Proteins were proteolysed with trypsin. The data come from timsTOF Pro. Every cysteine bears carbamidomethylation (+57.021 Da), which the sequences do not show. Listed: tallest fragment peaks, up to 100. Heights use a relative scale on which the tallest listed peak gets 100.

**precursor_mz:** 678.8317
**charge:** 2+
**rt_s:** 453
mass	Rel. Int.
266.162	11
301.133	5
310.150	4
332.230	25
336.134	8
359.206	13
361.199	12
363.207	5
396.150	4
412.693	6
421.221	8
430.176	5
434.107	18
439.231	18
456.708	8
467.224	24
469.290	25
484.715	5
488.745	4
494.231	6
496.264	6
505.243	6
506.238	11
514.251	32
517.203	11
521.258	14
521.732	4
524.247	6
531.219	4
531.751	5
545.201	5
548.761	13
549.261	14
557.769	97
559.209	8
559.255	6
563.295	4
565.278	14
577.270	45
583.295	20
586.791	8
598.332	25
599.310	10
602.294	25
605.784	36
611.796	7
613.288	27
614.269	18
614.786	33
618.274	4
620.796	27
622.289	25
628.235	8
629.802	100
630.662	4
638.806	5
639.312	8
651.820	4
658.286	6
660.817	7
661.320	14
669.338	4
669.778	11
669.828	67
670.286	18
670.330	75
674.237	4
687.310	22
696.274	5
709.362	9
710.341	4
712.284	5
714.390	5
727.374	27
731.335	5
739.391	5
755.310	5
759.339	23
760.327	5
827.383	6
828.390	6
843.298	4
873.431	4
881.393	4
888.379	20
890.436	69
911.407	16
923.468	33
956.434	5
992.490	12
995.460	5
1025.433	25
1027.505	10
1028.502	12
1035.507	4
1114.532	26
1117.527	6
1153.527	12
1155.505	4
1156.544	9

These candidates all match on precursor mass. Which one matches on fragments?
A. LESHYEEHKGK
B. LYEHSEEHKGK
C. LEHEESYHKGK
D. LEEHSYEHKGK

Choose A, LESHYEEHKGK.

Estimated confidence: secure, 99%
Labelled peaks:
- internal-HK, 266.162
- y3, 332.230
- internal-EEH, 396.150
- internal-HYE, 430.176
- a4, 439.231
- b4, 467.224
- y4, 469.290
- y8-H2O^2, 505.243
- y8^2, 514.251
- internal-ESHY, 517.203
- internal-EEHK, 524.247
- y9-H2O^2, 548.761
- y9-NH3^2, 549.261
- y9^2, 557.769
- b9^2, 577.270
- y5, 598.332
- b10^2, 605.784
- y10-H2O^2, 613.288
- y10^2, 622.289
- precursor-H2O^2, 669.828
- precursor-H2O^2 M+1, 670.330
- y6-H2O, 709.362
- y6-NH3, 710.341
- y6, 727.374
- a6, 731.335
- b6, 759.339
- b7, 888.379
- y7, 890.436
- b8, 1025.433
- y8, 1027.505
- y8 M+1, 1028.502
- y9, 1114.532
- b9, 1153.527